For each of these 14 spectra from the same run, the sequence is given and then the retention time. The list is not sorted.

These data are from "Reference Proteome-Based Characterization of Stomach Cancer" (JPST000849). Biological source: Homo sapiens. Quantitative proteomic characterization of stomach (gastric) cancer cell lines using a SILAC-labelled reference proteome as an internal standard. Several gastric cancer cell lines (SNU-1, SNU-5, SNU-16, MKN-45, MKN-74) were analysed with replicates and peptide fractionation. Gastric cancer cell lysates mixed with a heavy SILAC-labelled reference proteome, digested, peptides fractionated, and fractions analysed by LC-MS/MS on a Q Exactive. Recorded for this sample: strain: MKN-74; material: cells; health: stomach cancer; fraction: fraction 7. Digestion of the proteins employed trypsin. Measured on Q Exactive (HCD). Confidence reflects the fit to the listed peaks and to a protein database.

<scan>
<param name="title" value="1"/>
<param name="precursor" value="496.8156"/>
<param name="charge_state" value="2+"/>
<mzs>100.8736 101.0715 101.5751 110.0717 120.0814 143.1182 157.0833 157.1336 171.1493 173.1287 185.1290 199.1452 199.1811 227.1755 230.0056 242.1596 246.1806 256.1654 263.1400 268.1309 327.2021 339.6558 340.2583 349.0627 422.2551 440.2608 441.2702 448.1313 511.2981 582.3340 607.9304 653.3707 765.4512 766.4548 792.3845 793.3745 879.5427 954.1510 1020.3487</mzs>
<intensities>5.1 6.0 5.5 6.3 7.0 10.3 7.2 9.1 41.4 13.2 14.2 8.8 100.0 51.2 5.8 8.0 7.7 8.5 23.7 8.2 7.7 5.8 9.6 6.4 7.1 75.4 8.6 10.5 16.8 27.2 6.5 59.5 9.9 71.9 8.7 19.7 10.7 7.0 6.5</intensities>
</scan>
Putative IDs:
  ILLAAAPTSK(+8.01)	99%
Fragment assignments: 242.1596 [y2], 440.2608 [y4], 511.2981 [y5], 582.3340 [y6], 653.3707 [y7], 766.4548 [y8], 879.5427 [y9], 227.1755 [b2], 340.2583 [b3], 422.2551 [y4-H2O], 199.1811 [a2], 157.1336 [internal-LA-CO], 185.1290 [internal-LA], 256.1654 [internal-LAA], 327.2021 [internal-LAAA]
RT: 42.2 min

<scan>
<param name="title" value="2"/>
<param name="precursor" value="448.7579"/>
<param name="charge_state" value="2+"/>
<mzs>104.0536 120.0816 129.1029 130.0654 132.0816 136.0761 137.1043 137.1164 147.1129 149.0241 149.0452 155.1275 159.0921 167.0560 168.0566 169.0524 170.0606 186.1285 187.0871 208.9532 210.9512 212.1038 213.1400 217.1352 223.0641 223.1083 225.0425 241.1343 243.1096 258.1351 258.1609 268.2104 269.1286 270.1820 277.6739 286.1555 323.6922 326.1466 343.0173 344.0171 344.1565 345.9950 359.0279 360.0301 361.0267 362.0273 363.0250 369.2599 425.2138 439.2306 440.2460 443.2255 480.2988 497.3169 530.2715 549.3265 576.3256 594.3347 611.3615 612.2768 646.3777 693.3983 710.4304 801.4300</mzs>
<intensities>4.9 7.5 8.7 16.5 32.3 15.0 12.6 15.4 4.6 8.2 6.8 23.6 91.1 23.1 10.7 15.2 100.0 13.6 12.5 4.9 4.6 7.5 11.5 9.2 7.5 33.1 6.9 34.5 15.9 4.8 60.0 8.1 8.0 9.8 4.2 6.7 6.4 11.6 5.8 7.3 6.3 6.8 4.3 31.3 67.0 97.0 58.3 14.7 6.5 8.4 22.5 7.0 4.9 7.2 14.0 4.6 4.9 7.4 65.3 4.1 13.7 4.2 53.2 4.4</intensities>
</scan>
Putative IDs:
  WVNQTLK(+8.01)	99%
Fragment assignments: 155.1275 [y1], 268.2104 [y2], 369.2599 [y3], 497.3169 [y4], 611.3615 [y5], 710.4304 [y6], 286.1555 [b2], 137.1164 [y1-H2O], 594.3347 [y5-NH3], 693.3983 [y6-NH3], 612.2768 [b5-NH3], 258.1609 [a2], 440.2460 [parent-NH3^2+], 326.1466 [internal-NQT-H2O], 344.1565 [internal-NQT], 443.2255 [internal-VNQT], 159.0921 [imm. W]
RT: 28.5 min

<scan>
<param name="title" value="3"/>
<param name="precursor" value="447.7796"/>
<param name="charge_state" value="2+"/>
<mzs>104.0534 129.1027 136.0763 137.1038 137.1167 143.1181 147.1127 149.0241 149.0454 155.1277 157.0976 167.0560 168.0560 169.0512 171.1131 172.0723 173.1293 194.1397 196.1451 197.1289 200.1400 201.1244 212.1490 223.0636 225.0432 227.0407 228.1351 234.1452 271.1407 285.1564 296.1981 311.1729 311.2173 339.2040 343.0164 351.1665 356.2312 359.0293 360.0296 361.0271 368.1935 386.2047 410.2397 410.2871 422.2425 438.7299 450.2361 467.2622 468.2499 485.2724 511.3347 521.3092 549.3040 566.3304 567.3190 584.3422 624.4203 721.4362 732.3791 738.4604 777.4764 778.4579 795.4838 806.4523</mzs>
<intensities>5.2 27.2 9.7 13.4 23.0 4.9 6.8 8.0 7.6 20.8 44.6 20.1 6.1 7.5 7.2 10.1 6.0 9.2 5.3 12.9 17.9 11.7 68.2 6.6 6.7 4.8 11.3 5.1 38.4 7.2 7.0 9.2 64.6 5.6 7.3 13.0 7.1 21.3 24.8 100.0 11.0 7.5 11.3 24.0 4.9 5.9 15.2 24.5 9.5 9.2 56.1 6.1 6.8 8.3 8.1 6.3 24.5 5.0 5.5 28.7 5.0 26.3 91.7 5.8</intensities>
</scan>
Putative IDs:
  VGNLTVVGK(+8.01)	99%
Fragment assignments: 155.1277 [y1], 212.1490 [y2], 311.2173 [y3], 410.2871 [y4], 511.3347 [y5], 624.4203 [y6], 738.4604 [y7], 795.4838 [y8], 157.0976 [b2], 271.1407 [b3], 485.2724 [b5], 584.3422 [b6], 137.1167 [y1-H2O], 194.1397 [y2-H2O], 721.4362 [y7-NH3], 777.4764 [y8-H2O], 778.4579 [y8-NH3], 467.2622 [b5-H2O], 468.2499 [b5-NH3], 566.3304 [b6-H2O], 567.3190 [b6-NH3], 129.1027 [a2], 172.0723 [internal-GN], 173.1293 [internal-TV-CO], 200.1400 [internal-NL-CO], 201.1244 [internal-TV], 228.1351 [internal-NL], 285.1564 [internal-GNL], 386.2047 [internal-GNLT]
RT: 30.6 min

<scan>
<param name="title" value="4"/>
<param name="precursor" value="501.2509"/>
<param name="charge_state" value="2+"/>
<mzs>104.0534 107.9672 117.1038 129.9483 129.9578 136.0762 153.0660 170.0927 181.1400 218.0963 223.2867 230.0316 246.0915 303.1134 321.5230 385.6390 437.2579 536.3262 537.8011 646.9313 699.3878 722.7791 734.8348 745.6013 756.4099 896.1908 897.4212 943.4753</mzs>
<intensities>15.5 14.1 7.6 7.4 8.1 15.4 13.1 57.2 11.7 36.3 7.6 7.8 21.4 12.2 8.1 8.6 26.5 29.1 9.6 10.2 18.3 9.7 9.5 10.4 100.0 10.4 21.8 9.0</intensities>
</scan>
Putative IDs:
  NMGYVQQR(+6.02)	99%
Fragment assignments: 181.1400 [y1], 437.2579 [y3], 536.3262 [y4], 699.3878 [y5], 756.4099 [y6], 246.0915 [b2], 303.1134 [b3], 218.0963 [a2], 104.0534 [imm. M], 136.0762 [imm. Y]
RT: 18.1 min

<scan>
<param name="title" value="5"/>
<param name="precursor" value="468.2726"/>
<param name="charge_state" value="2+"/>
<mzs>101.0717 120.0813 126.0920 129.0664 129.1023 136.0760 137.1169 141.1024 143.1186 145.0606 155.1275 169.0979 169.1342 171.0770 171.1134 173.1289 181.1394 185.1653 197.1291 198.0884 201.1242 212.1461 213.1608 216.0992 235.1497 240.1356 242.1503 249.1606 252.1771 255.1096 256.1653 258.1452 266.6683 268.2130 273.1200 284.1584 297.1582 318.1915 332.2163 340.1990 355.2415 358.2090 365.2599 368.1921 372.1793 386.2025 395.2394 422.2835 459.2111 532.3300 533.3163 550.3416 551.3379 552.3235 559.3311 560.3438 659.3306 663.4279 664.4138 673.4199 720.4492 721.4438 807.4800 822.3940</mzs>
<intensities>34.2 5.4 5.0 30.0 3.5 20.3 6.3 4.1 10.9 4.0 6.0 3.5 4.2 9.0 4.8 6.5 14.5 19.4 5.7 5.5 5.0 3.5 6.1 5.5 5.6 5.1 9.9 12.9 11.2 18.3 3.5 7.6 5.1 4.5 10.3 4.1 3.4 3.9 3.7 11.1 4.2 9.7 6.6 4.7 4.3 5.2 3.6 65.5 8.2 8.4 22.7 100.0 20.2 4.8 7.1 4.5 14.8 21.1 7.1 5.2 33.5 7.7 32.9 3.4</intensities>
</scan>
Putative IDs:
  GASGIQGLAR(+6.02)	99%
Fragment assignments: 181.1394 [y1], 252.1771 [y2], 365.2599 [y3], 422.2835 [y4], 550.3416 [y5], 663.4279 [y6], 332.2163 [y6^2+], 720.4492 [y7], 807.4800 [y8], 129.0664 [b2], 216.0992 [b3], 273.1200 [b4], 386.2025 [b5], 235.1497 [y2-NH3], 533.3163 [y5-NH3], 395.2394 [y8-H2O^2+], 198.0884 [b3-H2O], 255.1096 [b4-H2O], 368.1921 [b5-H2O], 101.0717 [a2], 358.2090 [a5], 143.1186 [internal-GI-CO], 145.0606 [internal-SG], 171.1134 [internal-GI], 240.1356 [internal-SGI-H2O], 242.1503 [internal-IQ], 258.1452 [internal-SGI]
RT: 29.0 min

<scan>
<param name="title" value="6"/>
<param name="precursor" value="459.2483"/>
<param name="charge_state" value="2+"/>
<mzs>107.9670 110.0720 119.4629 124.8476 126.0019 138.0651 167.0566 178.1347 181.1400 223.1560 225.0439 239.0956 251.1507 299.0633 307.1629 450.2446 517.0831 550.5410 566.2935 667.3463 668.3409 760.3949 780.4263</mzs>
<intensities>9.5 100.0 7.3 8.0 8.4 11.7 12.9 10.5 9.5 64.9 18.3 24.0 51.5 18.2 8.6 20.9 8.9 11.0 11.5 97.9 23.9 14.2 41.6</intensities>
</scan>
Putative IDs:
  HLTSNSPR(+6.02)	98%
Fragment assignments: 181.1400 [y1], 566.2935 [y5], 667.3463 [y6], 780.4263 [y7], 251.1507 [b2], 223.1560 [a2], 450.2446 [parent-H2O^2+], 110.0720 [imm. H]
RT: 6.1 min

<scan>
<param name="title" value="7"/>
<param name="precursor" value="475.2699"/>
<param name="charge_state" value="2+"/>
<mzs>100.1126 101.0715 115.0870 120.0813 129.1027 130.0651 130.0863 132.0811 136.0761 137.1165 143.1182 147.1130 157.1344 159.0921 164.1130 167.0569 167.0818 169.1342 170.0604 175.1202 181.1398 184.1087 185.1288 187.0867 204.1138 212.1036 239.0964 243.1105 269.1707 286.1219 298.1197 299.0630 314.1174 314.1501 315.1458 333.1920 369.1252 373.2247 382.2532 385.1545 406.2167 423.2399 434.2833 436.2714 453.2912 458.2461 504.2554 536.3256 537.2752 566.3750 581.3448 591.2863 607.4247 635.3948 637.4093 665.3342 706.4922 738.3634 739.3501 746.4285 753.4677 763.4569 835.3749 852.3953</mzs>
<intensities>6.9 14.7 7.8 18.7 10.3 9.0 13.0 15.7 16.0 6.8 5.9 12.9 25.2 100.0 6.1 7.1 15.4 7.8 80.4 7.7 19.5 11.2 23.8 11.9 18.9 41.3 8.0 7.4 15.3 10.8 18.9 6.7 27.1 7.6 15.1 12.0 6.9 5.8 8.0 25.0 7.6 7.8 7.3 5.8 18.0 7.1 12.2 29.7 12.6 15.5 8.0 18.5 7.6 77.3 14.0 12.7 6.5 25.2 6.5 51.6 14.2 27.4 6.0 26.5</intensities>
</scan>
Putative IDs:
  WQVINQR(+6.02)	99%
Fragment assignments: 181.1398 [y1], 423.2399 [y3], 536.3256 [y4], 635.3948 [y5], 763.4569 [y6], 315.1458 [b2], 164.1130 [y1-NH3], 406.2167 [y3-NH3], 746.4285 [y6-NH3], 298.1197 [b2-NH3], 101.0715 [imm. Q], 159.0921 [imm. W]
RT: 92.1 min

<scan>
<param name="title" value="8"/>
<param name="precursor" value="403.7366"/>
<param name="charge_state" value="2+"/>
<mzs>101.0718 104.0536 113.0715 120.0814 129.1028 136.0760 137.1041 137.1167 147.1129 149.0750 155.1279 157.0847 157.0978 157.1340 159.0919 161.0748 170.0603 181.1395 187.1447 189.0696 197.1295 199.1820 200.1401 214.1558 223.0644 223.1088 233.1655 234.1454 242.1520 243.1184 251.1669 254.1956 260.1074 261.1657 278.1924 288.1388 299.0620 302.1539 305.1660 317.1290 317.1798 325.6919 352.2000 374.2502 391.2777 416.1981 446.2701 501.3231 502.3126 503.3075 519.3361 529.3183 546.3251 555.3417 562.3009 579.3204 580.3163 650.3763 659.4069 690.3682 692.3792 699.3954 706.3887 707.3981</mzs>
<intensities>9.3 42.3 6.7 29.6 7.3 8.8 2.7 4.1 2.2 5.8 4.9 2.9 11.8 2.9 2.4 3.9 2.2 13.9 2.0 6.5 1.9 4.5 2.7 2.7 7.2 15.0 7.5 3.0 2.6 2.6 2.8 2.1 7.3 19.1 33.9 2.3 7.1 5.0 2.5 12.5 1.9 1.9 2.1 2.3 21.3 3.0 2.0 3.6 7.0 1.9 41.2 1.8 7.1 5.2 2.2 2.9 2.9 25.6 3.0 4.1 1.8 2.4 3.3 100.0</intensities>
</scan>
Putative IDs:
  VGMQIPR(+6.02)	99%
Fragment assignments: 181.1395 [y1], 278.1924 [y2], 391.2777 [y3], 519.3361 [y4], 650.3763 [y5], 325.6919 [y5^2+], 707.3981 [y6], 157.0978 [b2], 288.1388 [b3], 416.1981 [b4], 261.1657 [y2-NH3], 374.2502 [y3-NH3], 501.3231 [y4-H2O], 502.3126 [y4-NH3], 317.1798 [y5-NH3^2+], 690.3682 [y6-NH3], 129.1028 [a2], 161.0748 [internal-GM-CO], 189.0696 [internal-GM], 214.1558 [internal-QI-CO], 242.1520 [internal-QI], 260.1074 [internal-MQ], 317.1290 [internal-GMQ], 101.0718 [imm. Q], 104.0536 [imm. M]
RT: 38.6 min

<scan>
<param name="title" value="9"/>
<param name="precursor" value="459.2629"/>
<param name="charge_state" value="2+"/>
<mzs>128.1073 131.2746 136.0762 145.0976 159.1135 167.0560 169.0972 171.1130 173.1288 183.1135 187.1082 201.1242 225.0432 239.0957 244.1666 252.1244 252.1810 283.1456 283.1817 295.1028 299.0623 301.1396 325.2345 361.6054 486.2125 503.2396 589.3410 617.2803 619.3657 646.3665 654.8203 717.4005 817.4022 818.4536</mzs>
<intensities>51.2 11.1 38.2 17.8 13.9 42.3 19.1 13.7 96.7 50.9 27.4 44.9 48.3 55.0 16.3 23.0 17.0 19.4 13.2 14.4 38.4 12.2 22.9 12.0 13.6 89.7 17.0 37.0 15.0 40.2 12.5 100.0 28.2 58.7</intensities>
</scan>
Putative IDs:
  VTAGYTGIK(+8.01)	99%
Fragment assignments: 325.2345 [y3], 589.3410 [y5], 646.3665 [y6], 717.4005 [y7], 818.4536 [y8], 201.1242 [b2], 183.1135 [b2-H2O], 173.1288 [a2], 244.1666 [a3], 171.1130 [internal-GI], 136.0762 [imm. Y]
RT: 25.6 min

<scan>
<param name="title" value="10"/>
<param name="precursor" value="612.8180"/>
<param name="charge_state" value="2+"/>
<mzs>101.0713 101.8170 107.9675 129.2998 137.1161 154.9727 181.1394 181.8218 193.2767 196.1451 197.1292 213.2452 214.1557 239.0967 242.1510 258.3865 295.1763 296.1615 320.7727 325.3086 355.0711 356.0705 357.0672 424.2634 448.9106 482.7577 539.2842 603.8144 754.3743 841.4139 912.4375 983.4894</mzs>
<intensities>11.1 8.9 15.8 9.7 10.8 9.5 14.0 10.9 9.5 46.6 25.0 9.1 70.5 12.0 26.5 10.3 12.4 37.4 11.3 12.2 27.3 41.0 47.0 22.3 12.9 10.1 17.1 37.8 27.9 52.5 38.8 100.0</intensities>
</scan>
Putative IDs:
  QIAASSQDSVGR(+6.02)	99%
Fragment assignments: 181.1394 [y1], 424.2634 [y4], 539.2842 [y5], 754.3743 [y7], 841.4139 [y8], 912.4375 [y9], 983.4894 [y10], 242.1510 [b2], 295.1763 [b3-H2O], 296.1615 [b3-NH3], 101.0713 [a1], 214.1557 [a2], 603.8144 [parent-H2O^2+]
RT: 15.1 min

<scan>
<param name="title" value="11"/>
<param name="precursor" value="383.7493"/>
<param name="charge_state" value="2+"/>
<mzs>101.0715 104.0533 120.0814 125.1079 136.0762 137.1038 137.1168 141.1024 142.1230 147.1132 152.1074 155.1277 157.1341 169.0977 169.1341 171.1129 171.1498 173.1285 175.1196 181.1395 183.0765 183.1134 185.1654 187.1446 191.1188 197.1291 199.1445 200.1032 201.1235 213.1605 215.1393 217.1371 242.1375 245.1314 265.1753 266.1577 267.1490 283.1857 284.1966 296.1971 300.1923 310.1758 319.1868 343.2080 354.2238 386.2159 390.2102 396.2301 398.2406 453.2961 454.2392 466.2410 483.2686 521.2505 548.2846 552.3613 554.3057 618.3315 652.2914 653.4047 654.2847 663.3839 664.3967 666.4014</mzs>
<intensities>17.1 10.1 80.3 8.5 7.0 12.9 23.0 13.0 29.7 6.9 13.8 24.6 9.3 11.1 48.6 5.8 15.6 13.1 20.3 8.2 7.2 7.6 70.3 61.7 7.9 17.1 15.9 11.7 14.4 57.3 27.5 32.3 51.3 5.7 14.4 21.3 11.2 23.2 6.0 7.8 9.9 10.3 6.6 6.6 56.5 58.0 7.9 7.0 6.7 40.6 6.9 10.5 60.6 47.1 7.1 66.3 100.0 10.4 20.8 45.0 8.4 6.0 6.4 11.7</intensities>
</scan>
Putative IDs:
  LTVVAQK(+8.01)	99%
Fragment assignments: 155.1277 [y1], 283.1857 [y2], 354.2238 [y3], 453.2961 [y4], 552.3613 [y5], 653.4047 [y6], 215.1393 [b2], 137.1168 [y1-H2O], 265.1753 [y2-H2O], 266.1577 [y2-NH3], 197.1291 [b2-H2O], 296.1971 [b3-H2O], 187.1446 [a2], 300.1923 [internal-TVV], 398.2406 [internal-VVAQ], 101.0715 [imm. Q]
RT: 16.0 min

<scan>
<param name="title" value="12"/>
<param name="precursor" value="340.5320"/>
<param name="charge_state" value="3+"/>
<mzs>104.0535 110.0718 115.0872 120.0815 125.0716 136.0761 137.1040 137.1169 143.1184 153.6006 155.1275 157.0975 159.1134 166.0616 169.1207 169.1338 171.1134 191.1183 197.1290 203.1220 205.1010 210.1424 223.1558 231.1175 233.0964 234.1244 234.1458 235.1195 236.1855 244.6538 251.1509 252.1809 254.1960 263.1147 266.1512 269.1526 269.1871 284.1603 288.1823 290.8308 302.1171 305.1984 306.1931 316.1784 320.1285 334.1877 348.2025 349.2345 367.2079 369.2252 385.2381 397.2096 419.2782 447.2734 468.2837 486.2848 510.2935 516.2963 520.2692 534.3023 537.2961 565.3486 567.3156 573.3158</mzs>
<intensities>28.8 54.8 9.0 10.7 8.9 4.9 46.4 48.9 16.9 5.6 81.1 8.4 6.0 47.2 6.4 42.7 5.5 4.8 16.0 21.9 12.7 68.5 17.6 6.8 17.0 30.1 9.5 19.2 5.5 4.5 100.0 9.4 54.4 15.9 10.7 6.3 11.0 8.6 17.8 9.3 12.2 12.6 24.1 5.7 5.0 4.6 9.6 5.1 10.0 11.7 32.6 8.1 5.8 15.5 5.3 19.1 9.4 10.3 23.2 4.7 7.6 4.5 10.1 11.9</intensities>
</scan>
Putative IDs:
  IHPVSTMVK(+8.01)	99%
Fragment assignments: 155.1275 [y1], 254.1960 [y2], 385.2381 [y3], 486.2848 [y4], 573.3158 [y5], 251.1509 [b2], 348.2025 [b3], 447.2734 [b4], 534.3023 [b5], 137.1169 [y1-H2O], 236.1855 [y2-H2O], 516.2963 [b5-H2O], 223.1558 [a2], 419.2782 [a4], 510.2935 [parent^2+], 266.1512 [internal-PVS-H2O], 284.1603 [internal-PVS], 302.1171 [internal-STM-H2O], 320.1285 [internal-STM], 334.1877 [internal-HPV], 104.0535 [imm. M], 110.0718 [imm. H]
RT: 25.7 min

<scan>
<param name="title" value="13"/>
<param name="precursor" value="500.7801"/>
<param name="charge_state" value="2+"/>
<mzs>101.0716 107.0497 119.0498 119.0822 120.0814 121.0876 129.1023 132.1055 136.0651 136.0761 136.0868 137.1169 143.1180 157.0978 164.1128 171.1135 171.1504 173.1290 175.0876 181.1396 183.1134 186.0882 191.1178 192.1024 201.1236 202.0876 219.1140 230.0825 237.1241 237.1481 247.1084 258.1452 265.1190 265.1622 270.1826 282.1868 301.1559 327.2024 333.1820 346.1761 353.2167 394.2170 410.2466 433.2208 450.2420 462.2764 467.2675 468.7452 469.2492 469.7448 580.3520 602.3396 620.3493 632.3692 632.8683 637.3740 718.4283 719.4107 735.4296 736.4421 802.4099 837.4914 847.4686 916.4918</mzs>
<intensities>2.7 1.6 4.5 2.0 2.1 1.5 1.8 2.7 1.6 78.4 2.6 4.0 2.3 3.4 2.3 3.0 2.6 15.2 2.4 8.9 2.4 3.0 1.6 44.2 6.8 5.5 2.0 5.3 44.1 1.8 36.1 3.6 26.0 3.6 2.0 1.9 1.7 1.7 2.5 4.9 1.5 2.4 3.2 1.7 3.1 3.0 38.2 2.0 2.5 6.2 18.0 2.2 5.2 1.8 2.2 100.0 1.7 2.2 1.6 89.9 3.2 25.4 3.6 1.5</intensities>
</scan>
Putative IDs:
  YTVGLGQTR(+6.02)	99%
Fragment assignments: 181.1396 [y1], 282.1868 [y2], 410.2466 [y3], 467.2675 [y4], 580.3520 [y5], 637.3740 [y6], 736.4421 [y7], 837.4914 [y8], 265.1190 [b2], 164.1128 [y1-NH3], 265.1622 [y2-NH3], 450.2420 [y4-NH3], 620.3493 [y6-NH3], 718.4283 [y7-H2O], 719.4107 [y7-NH3], 247.1084 [b2-H2O], 346.1761 [b3-H2O], 802.4099 [b8-H2O], 237.1241 [a2], 129.1023 [internal-VG-CO], 143.1180 [internal-GL-CO], 157.0978 [internal-VG], 171.1135 [internal-GL], 173.1290 [internal-TV-CO], 183.1134 [internal-TV-H2O], 186.0882 [internal-GQ], 201.1236 [internal-TV], 258.1452 [internal-TVG], 270.1826 [internal-VGL], 327.2024 [internal-VGLG], 101.0716 [imm. Q], 136.0761 [imm. Y]
RT: 34.2 min

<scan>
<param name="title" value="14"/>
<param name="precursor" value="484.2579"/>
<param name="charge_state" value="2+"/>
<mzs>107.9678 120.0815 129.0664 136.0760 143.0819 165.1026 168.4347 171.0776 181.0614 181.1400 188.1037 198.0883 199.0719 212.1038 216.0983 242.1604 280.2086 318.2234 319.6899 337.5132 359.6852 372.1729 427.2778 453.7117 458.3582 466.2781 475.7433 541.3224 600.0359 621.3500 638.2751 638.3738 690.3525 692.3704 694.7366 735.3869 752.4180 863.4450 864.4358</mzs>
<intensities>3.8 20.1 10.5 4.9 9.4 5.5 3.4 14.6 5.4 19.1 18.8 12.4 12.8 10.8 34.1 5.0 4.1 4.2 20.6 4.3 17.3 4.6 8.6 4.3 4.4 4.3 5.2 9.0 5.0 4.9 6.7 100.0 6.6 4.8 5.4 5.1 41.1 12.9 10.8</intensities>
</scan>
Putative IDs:
  NTNPNFVR(+6.02)	99%
Fragment assignments: 181.1400 [y1], 280.2086 [y2], 427.2778 [y3], 541.3224 [y4], 638.3738 [y5], 319.6899 [y5^2+], 752.4180 [y6], 216.0983 [b2], 621.3500 [y5-NH3], 735.3869 [y6-NH3], 198.0883 [b2-H2O], 199.0719 [b2-NH3], 188.1037 [a2], 475.7433 [parent-NH3^2+], 212.1038 [internal-NP], 120.0815 [imm. F]
RT: 21.1 min